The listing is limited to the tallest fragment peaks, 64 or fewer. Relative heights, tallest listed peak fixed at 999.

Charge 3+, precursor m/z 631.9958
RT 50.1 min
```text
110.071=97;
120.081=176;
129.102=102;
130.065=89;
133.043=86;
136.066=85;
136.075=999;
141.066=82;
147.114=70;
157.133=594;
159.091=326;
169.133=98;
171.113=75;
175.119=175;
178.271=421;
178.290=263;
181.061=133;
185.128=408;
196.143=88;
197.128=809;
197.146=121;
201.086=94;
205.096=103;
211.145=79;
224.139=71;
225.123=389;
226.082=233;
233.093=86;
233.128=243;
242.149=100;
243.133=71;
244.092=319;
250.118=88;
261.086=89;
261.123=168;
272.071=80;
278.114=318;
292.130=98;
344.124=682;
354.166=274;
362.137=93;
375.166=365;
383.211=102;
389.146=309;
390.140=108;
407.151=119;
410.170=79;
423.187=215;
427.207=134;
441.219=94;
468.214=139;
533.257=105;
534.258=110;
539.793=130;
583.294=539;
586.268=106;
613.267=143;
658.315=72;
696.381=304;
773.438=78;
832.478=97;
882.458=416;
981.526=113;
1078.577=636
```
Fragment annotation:
110.071: immonium H
136.075: immonium Y
157.133: a2
159.091: immonium W
175.119: y1
185.128: b2
375.166: internal PYN
383.211: internal WPV
427.207: y3
539.793: y9²⁺
583.294: y5
696.381: y6
882.458: y7
981.526: y8
1078.577: y9
Best hit: ALAPYNWPVWLGVHDR, high
Modified residues: none
Elemental formula: C91H128N24O21
Share of listed intensity explained: 40%
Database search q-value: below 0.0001
Species: Homo sapiens
Measured neutral mass: 1892.966 Da
Order not fixed by the main ion series: A1-L2, A3-W7, G12-V13, H14-D15

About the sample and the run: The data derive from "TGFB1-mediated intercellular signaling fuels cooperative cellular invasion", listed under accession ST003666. Sample: Homo sapiens. The sample: material: conditioned medium; strain: follower subpopulation. The sample was digested using trypsin. The mass spectrometer used was Thermo Orbitrap Fusion Lumos Tribrid, with HCD as the fragmentation method.